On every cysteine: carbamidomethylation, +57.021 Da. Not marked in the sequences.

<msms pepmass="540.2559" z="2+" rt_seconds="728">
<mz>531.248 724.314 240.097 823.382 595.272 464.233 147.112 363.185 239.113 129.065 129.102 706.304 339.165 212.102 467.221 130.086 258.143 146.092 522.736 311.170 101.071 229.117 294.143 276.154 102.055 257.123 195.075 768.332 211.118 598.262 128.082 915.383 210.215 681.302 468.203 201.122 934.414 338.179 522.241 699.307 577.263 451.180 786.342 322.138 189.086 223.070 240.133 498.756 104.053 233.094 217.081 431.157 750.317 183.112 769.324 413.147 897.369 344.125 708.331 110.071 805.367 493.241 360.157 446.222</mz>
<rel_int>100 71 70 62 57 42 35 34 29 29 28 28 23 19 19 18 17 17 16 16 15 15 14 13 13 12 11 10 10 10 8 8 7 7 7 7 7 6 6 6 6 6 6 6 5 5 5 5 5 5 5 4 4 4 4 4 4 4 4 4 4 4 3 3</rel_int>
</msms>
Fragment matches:
a1	101.071
immonium E	102.055
immonium M	104.053
y1-H2O	129.102
y1-NH3	130.086
y1	147.112
internal TS	189.086
internal VE-CO	201.122
internal SE	217.081
internal VE	229.117
internal MT	233.094
b2-H2O	239.113
b2-NH3	240.097
b2	257.123
y2-H2O	258.143
y2	276.154
b3-H2O	338.179
b3-NH3	339.165
internal VEM	360.157
y3	363.185
y4-H2O	446.222
y4	464.233
b4-H2O	467.221
b4-NH3	468.203
p-H2O^2	531.248
y5-H2O	577.263
y5	595.272
b5-H2O	598.262
b6-H2O	699.307
y6-H2O	706.304
y6	724.314
b7-H2O	786.342
y7-H2O	805.367
y7	823.382
b8-H2O	915.383
y8-NH3	934.414
Putative peptide: QQVEMTSEK
ID confidence: 99%
Backbone bonds with an ion: 7 of 8 | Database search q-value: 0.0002 | From protein: Betaine--homocysteine S-methyltransferase 1-like isoform X1 (LOC116297504, A0A6P8I1E8) | Position in protein: 382-390 | Order not shown by the fragments: none

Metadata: Organism of origin: Actinia fragacea. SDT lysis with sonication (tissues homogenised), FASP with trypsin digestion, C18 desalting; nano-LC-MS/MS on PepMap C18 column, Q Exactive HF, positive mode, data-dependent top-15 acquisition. The sample: extract: SDT buffer protein extract, trypsin digest. The protease used was trypsin. Measurements were performed with Q Exactive HF as the instrument.